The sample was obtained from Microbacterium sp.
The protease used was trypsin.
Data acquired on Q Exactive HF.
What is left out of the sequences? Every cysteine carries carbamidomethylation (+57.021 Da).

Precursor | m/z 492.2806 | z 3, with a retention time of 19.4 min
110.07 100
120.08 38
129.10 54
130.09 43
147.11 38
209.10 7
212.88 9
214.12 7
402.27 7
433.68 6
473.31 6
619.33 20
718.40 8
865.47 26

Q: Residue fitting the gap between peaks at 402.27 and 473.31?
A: Gap 71.04: alanine (A), residue mass 71.04.

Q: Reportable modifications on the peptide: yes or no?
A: No, nothing to report.

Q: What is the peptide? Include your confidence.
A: HRPEVVFHAAALK
Probability: 99%

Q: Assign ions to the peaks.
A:
Imm-H: 110.07
Imm-F: 120.08
y1-H2O: 129.10
y1-NH3: 130.09
y1: 147.11
internal HA: 209.10
internal AAA: 214.12
y4: 402.27
y5: 473.31
b5: 619.33
b6: 718.40
b7: 865.47

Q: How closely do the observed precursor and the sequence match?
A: Taking 492.2808 as the calculated m/z, the error equals -0.3 ppm.

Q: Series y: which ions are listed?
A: y1, y4 and y5.

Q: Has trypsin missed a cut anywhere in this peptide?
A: Missed cleavages: none.